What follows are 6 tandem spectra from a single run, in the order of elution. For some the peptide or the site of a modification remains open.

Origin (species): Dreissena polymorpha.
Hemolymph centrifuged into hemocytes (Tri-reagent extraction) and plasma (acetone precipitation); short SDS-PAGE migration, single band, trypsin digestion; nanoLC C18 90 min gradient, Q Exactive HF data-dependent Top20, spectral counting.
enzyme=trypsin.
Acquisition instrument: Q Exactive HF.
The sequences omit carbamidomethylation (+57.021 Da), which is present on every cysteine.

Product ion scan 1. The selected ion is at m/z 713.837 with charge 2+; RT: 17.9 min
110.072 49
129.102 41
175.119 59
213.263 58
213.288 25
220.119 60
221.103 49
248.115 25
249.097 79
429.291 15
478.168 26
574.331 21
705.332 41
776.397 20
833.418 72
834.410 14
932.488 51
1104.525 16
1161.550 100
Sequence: QHGGDVGSDQSALR - 0.99
Modifications: none
Intensity explained: 68%
Bond coverage: 7 of 13
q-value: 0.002
Organism: Dreissena polymorpha
Observed mass: 1425.659 Da
Marked peaks: y1 = 175.119, y5 = 574.331, y7 = 776.397, y8 = 833.418, y9 = 932.488, y11 = 1104.525, y12 = 1161.550, b2-H2O = 248.115, b2-NH3 = 249.097, b5-NH3 = 478.168, prec-NH3²⁺ = 705.332, imm H = 110.072

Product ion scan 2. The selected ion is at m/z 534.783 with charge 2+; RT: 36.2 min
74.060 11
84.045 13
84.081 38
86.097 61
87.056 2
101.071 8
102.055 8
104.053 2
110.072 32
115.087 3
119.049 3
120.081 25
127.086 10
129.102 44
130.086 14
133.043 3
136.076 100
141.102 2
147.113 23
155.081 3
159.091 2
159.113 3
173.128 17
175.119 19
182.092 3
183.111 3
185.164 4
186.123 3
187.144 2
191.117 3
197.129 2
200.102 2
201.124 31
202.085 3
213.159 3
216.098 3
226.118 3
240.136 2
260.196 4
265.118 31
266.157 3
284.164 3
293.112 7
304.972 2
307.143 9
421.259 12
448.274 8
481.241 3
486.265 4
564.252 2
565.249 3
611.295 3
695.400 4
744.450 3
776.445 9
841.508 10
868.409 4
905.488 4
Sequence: YENTLSTIK - 0.65
Observed mass: 1067.551 Da
Marked peaks: y1 = 147.113, y2 = 260.196, y4 = 448.274, y7 = 776.445, y8 = 905.488, b2 = 293.112, y1-H2O = 129.102, y1-NH3 = 130.086, a2 = 265.118, int(LS-CO) = 173.128, int(LS-H2O) = 183.111, int(LS) = 201.124, int(NT) = 216.098, imm T = 74.060, imm E-H2O = 84.045, imm K-NH3 = 84.081, imm L/I = 86.097, imm N = 87.056, imm E = 102.055, imm Y = 136.076

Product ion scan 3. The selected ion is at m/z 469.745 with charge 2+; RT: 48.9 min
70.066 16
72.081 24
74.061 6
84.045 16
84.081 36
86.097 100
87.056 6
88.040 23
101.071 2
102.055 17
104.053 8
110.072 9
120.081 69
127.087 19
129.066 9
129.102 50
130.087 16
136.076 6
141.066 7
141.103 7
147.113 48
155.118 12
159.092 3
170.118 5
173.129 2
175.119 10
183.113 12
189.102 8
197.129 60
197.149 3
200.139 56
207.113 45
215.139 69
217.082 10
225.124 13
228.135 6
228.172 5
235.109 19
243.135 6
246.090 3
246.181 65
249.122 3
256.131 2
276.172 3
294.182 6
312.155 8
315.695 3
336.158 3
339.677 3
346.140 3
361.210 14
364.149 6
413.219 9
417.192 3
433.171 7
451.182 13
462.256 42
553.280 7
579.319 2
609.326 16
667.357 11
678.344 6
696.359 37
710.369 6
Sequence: ELSFTDVK - 0.98
Modifications: none
Intensity explained: 71%
Bond coverage: 6 of 7
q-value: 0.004
Observed mass: 937.475 Da
Marked peaks: y1 = 147.113, y2 = 246.181, y3 = 361.210, y4 = 462.256, y5 = 609.326, y6 = 696.359, b2 = 243.135, y1-H2O = 129.102, y1-NH3 = 130.087, y2-H2O = 228.172, y6-H2O = 678.344, y6-H2O²⁺ = 339.677, b2-H2O = 225.124, b3-H2O = 312.155, a1 = 102.055, a2 = 215.139, int(SF-CO) = 207.113, int(TD) = 217.082, int(SF) = 235.109, int(FT) = 249.122, int(SFT) = 336.158, int(FTD-H2O) = 346.140, int(FTD) = 364.149, int(SFTD) = 451.182, imm V = 72.081, imm T = 74.061, imm E-H2O = 84.045, imm K-NH3 = 84.081, imm L/I = 86.097, imm D = 88.040, imm F = 120.081

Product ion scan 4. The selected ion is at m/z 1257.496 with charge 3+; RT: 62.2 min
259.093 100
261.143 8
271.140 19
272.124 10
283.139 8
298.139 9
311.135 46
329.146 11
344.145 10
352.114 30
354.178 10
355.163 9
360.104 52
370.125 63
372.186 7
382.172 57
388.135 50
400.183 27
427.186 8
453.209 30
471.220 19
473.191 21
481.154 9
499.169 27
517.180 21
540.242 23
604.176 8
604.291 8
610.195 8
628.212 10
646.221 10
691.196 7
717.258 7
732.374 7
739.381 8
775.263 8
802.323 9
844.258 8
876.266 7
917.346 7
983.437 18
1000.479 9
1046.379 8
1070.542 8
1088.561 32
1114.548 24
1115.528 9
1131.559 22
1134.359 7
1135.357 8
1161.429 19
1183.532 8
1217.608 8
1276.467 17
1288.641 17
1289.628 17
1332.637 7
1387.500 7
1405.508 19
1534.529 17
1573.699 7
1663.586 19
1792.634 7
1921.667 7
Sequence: none found
Observed mass: 3769.466 Da

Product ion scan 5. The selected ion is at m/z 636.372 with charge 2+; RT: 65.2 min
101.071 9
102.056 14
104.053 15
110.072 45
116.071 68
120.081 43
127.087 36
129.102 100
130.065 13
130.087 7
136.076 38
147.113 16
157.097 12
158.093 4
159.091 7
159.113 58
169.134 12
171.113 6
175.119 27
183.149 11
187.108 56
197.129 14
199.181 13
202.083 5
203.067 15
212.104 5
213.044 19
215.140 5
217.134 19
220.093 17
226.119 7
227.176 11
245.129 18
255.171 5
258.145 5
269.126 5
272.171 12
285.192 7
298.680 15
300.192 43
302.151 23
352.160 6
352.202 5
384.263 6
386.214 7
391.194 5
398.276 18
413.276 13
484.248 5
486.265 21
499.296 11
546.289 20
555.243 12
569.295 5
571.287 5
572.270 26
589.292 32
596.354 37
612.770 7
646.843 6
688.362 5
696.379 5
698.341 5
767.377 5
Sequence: no confident match
Observed mass: 1270.729 Da

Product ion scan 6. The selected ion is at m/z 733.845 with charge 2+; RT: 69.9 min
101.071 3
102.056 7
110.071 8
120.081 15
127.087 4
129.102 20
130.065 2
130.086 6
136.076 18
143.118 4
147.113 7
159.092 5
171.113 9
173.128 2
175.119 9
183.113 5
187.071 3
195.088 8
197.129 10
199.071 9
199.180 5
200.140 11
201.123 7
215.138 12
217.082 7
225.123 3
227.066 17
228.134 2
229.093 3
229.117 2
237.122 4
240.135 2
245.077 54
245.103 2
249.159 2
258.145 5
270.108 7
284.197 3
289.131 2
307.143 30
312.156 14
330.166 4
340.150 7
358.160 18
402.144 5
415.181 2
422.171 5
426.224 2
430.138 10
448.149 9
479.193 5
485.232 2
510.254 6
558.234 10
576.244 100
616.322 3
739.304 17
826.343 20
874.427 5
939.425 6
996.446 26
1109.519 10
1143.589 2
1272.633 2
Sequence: no reliable match
Observed mass: 1465.675 Da